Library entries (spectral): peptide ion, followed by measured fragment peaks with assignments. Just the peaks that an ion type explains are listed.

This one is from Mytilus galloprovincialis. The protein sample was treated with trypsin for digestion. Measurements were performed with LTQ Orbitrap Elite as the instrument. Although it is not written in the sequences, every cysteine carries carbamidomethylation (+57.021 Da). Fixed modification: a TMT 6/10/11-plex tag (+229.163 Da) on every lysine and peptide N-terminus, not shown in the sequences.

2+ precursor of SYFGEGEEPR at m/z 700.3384
102.055 ... 144 imm E
120.081 ... 240 imm F
136.076 ... 146 imm Y
175.119 ... 473 y1
230.170 ... 777 whole tag
255.145 ... 529 y2-NH3
272.172 ... 999 y2
317.204 ... 268 b1
452.273 ... 196 a2
480.267 ... 206 b2
587.280 ... 191 y5
627.334 ... 168 b3
684.350 ... 171 b4
773.340 ... 251 y7
785.405 ... 282 a5
813.398 ... 224 b5
870.416 ... 274 b6
971.464 ... 288 a7
999.462 ... 495 b7
1128.498 ... 287 b8
Confidence in the match: 0.99

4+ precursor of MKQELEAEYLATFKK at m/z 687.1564
120.081 ... 236 imm F
136.075 ... 396 imm Y
230.170 ... 999 whole tag
376.275 ... 347 y1
733.531 ... 114 y2
981.649 ... 227 y4
1052.684 ... 203 y5
1165.765 ... 116 y6
1417.770 ... 246 b8
Confidence in the match: 0.99

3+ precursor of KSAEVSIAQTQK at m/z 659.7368
101.071 ... 85 imm Q
230.170 ... 999 whole tag
376.276 ... 429 y1
487.309 ... 100 b5²⁺
504.336 ... 330 y2
587.373 ... 101 b7²⁺
587.430 ... 118 b1
605.383 ... 822 y3
733.442 ... 421 y4
787.456 ... 145 y5-NH3
804.480 ... 667 y5
874.540 ... 544 b4
945.616 ... 151 a5
973.606 ... 278 b5
1004.596 ... 285 y7
1032.644 ... 149 a6
1060.645 ... 765 b6
Confidence in the match: 0.99